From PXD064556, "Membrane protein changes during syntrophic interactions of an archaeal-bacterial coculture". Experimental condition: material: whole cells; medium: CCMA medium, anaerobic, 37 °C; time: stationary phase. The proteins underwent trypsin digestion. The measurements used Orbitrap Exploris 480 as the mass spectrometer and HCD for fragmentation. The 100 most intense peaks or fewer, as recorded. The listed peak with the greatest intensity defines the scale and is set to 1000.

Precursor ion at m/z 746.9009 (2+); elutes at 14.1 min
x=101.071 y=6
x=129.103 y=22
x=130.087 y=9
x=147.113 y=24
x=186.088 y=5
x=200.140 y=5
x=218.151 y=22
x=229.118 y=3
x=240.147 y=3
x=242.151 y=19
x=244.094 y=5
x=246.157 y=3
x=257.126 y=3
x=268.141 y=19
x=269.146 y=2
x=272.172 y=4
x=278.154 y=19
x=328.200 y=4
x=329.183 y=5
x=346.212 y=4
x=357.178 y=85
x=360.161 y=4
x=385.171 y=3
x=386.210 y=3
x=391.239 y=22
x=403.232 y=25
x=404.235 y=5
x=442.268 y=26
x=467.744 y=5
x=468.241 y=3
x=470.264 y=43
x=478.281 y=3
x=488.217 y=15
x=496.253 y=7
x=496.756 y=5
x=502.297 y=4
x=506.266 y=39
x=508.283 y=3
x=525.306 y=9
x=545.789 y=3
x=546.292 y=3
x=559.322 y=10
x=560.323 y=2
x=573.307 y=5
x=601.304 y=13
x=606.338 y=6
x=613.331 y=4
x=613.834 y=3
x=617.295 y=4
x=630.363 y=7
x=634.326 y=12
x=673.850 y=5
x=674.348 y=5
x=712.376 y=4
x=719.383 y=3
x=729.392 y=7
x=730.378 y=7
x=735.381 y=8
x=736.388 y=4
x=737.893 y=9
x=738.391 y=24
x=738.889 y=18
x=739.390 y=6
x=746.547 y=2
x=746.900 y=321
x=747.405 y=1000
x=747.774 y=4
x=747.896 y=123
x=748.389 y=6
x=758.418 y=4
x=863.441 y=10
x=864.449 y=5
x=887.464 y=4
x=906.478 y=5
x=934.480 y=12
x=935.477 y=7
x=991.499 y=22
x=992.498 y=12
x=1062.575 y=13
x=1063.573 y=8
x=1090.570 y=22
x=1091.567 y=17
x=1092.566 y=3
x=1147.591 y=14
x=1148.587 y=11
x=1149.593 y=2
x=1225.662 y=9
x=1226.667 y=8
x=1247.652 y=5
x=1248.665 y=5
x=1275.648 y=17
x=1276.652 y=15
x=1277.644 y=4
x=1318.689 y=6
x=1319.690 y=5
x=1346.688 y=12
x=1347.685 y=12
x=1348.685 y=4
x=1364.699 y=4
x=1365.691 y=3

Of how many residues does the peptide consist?
The peptide has 14 residues.

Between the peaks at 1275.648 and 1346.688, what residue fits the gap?
Taking the difference yields 71.040, in agreement with alanine (A), residue mass 71.037.

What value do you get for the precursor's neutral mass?
The expression (m/z − 1.00728) × 2 evaluates to 1491.787 Da.

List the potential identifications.
[Gln->pyro-Glu]-QRPLQEQAGVGQAK
ID confidence: secure

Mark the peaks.
precursor^2 (746.900), y4 (403.232), y1 (147.113), precursor-NH3^2 (738.391), b9 (991.499), y1-H2O (129.103), b10 (1090.570), y2 (218.151), b2 (268.141), int LQ (242.151), precursor-NH3^2 M+1 (738.889), b10 M+1 (1091.567), b12 (1275.648), b12 M+1 (1276.652), b11 (1147.591), a10 (1062.575), b9 M+1 (992.498), b13 M+1 (1347.685), b8 (934.480), b13 (1346.688), b11 M+1 (1148.587), b7 (863.441), y6 (559.322), precursor-H2O^2 (737.893), y12 (1225.662), y1-NH3 (130.087), b6 (735.381), y12 M+1 (1226.667), a10 M+1 (1063.573), y7 (630.363), b8 M+1 (935.477), b9^2 (496.253), precursor-NH3^2 M+2 (739.390), b5 (606.338), a13 (1318.689), imm(Q) (101.071), a13 M+1 (1319.690), a12 (1247.652), b7 M+1 (864.449), y4 M+1 (404.235), b9^2 M+1 (496.756), int GQ (186.088), y2-H2O (200.140), y3-NH3 (329.183), b13^2 M+1 (674.348), b13^2 (673.850), b8^2 (467.744), a8 (906.478), a12 M+1 (1248.665), y5 (502.297), y9 (887.464), y8 (758.418), y3-H2O (328.200), b6 M+1 (736.388), b13 M+2 (1348.685), y12^2 (613.331), y3 (346.212), int QAG (257.126), b4 (478.281), b10^2 (545.789), a2 (240.147), y4-NH3 (386.210), b10 M+2 (1092.566), b10^2 M+1 (546.292), y12^2 M+1 (613.834), b2 M+1 (269.146), y6 M+1 (560.323), b11 M+2 (1149.593)

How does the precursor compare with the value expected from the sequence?
Calculated m/z 746.8970 implies an error of +5.3 ppm.

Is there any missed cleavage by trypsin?
The peptide contains none.

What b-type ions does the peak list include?
b2, b4, b5, b6, b7, b8, b9, b10, b11, b12 and b13.

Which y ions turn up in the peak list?
y1, y2, y3, y4, y5, y6, y7, y8, y9 and y12.